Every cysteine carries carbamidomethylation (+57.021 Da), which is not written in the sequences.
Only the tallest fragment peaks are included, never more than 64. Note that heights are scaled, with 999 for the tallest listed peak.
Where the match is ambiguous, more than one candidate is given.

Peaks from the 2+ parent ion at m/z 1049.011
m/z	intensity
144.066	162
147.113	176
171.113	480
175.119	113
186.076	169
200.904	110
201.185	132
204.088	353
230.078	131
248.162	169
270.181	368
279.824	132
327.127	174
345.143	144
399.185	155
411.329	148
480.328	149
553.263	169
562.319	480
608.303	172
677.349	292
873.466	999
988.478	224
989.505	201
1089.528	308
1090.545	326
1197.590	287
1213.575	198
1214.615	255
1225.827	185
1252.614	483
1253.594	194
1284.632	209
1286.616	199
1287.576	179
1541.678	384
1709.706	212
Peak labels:
873.466	y9
1252.614	y12
171.113	b2
562.319	y6
270.181	b3
1089.528	y11
677.349	y7
988.478	y10
147.113	y1
553.263	b6-NH3
248.162	y2
230.078	int. DN
Peptide matches:
1) VAVADNFQYTDPVDGSVATK: 99%
Formula: C92H141N23O33; Intensity explained: 46%; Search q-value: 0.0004

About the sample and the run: Proteolysis was carried out with trypsin. Peptides were fragmented with HCD.